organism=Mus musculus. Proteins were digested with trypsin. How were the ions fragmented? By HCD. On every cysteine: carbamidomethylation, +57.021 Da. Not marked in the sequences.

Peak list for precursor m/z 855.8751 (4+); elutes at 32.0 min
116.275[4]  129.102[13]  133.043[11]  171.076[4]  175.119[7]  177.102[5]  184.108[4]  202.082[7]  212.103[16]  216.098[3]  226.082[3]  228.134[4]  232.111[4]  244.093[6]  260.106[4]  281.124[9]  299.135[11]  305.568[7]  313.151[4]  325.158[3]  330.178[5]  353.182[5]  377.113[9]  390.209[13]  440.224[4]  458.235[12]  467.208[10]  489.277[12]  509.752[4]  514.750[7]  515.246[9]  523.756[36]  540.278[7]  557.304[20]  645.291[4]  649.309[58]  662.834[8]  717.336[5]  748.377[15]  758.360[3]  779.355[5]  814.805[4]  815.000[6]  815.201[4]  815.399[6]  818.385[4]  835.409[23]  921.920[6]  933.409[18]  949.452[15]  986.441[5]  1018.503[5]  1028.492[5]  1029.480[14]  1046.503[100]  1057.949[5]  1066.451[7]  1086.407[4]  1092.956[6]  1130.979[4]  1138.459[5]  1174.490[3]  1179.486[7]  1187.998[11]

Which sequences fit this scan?
SNKQVCTDINECETGQHNCVPNSVCVNTR (99%)

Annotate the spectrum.
imm C(cam) at 133.043; y1 at 175.119; int PN-CO at 184.108; b2 at 202.082; int PN at 212.103; int NT at 216.098; int NE-H2O at 226.082; int QV at 228.134; int VC-CO at 232.111; int NE at 244.093; int VC at 260.106; int PNS-H2O at 281.124; int PNS at 299.135; b3-NH3 at 313.151; y5 2+ at 325.158; b3 at 330.178; int CTD at 377.113; y3 at 390.209; b4-H2O at 440.224; b4 at 458.235; b8 2+ at 467.208; y4 at 489.277; b9-H2O 2+ at 514.750; b9-H2O 2+ isotope at 515.246; b9 2+ at 523.756; b5-NH3 at 540.278; b5 at 557.304; b11 2+ at 645.291; y5 at 649.309; b6 at 717.336; y6 at 748.377; b7 at 818.385; y7 at 835.409; y16 2+ at 921.920; b8 at 933.409; y8 at 949.452; y17 2+ at 986.441; b9-H2O at 1028.492; y18-NH3 2+ at 1057.949; y18 2+ at 1066.451; y19 2+ at 1130.979; b19 2+ at 1138.459; b20-NH3 2+ at 1179.486; b20 2+ at 1187.998

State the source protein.
Cartilage oligomeric matrix protein (Comp, Q9R0G6), residues 171 to 199; the same sequence is also encoded elsewhere (other genes: 1).

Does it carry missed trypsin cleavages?
1 missed, following K3.

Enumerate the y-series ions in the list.
y1, y3, y4, y5, y6, y7, y8, y16, y17, y18 and y19.

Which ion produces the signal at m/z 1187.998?
That peak, m/z 1187.998, is b20 2+: the first 20 residues (SNKQVCTDINECETGQHNCV), charge 2+.